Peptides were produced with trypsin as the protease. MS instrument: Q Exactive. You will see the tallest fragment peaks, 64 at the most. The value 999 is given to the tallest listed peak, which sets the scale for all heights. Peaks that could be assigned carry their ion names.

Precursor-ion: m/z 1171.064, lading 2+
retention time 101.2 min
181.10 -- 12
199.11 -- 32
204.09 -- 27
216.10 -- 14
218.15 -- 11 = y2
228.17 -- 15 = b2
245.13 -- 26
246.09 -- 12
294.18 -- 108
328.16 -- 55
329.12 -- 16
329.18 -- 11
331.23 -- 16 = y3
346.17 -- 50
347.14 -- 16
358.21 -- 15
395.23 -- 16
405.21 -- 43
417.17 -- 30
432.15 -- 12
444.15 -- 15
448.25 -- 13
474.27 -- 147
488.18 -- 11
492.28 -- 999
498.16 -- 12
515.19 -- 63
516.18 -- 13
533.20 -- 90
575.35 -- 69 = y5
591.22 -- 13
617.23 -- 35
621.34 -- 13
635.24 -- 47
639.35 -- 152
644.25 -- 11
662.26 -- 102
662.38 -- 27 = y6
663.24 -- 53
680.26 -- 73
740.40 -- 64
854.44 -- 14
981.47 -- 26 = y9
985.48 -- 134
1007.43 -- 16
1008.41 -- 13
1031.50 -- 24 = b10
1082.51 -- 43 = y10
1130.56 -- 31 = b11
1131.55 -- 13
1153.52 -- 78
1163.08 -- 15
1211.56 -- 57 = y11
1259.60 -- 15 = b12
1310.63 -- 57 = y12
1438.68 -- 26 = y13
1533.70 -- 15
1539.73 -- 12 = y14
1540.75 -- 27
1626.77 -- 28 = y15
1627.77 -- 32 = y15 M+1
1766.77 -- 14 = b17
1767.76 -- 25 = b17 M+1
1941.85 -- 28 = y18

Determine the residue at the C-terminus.
The residue is lysine (K).

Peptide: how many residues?
The peptide is 22 residues long.

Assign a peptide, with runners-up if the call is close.
1. VKATGEESTQVETSCESPFLAK (99%)